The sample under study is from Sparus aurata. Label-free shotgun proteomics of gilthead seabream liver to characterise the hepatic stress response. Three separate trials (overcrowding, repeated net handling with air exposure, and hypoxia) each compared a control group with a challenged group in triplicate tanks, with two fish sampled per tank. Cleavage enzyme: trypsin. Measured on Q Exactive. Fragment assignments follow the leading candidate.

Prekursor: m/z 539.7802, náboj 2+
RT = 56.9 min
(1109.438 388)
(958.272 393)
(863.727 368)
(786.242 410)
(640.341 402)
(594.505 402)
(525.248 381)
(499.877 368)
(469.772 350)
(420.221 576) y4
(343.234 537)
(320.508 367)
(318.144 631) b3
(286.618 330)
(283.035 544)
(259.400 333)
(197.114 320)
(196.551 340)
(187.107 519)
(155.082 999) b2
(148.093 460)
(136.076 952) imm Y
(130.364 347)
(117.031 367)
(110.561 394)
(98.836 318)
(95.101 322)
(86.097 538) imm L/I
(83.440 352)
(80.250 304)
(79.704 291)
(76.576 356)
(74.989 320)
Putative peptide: PGYLLDTSGR
Assignment confidence: 55%